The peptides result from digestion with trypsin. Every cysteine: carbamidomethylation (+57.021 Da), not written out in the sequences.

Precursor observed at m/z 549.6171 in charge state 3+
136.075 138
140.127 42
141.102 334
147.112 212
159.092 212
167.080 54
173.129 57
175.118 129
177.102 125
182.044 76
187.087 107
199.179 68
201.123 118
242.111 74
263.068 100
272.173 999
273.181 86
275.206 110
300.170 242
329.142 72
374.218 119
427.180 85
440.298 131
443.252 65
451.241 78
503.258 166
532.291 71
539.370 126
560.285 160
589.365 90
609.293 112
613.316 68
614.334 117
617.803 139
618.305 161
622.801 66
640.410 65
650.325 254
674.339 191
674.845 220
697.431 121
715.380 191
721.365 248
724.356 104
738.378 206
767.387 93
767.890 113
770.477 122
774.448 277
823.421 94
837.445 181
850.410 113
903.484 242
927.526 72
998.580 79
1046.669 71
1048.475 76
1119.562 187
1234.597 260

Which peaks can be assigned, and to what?
147.112	y1
275.206	y2
589.365	y5
774.448	y7
903.484	y8
1119.562	y10
560.285	y10 2+
1234.597	y11
617.803	y11 2+
674.339	y12 2+
767.387	y13 2+
300.170	b2
609.293	y11-NH3 2+
272.173	a2
173.129	int(SI-CO)
201.123	int(SI)
159.092	imm. W
618.305	y11 2+ iso1
674.845	y12 2+ iso1
767.890	y13 2+ iso1

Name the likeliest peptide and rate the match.
IWLDSEEGQNSIKK
Certainty: 99%